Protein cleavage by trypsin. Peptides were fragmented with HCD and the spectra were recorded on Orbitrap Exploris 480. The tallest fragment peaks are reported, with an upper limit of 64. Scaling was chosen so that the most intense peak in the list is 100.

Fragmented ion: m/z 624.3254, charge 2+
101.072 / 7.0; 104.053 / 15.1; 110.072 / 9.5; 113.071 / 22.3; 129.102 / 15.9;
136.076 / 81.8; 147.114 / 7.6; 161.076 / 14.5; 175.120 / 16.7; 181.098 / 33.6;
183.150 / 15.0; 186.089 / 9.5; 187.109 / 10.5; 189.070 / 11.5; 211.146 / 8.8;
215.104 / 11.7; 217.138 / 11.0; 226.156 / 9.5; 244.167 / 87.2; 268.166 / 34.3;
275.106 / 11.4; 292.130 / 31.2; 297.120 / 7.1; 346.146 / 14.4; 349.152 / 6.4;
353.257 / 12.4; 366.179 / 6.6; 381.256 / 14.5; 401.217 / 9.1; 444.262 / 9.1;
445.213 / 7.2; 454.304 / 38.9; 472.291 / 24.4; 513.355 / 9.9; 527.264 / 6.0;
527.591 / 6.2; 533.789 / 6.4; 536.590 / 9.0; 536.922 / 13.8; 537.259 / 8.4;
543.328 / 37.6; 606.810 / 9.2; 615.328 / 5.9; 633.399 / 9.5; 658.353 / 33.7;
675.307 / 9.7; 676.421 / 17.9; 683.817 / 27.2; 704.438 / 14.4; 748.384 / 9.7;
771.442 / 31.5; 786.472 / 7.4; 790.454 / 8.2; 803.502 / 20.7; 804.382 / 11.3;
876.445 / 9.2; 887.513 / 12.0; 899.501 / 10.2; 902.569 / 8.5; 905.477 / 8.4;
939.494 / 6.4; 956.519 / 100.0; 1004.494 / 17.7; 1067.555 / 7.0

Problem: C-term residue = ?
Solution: R (arginine).

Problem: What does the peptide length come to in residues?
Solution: 11 residues in total.

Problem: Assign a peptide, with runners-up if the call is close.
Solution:
  YQGQLDAPLSR, 99%

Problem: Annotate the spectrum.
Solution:
| m/z | ion |
|---|---|
| 101.072 | immonium Q |
| 136.076 | immonium Y |
| 175.120 | y1 |
| 275.106 | b2-NH3 |
| 292.130 | b2 |
| 349.152 | b3 |
| 472.291 | y4 |
| 533.789 | y10-H2O++ |
| 543.328 | y5 |
| 658.353 | y6 |
| 771.442 | y7 |
| 899.501 | y8 |
| 939.494 | y9-NH3 |
| 956.519 | y9 |
| 1067.555 | y10-NH3 |

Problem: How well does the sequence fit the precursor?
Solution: theoretical_mz=624.3226; error=+4.5 ppm.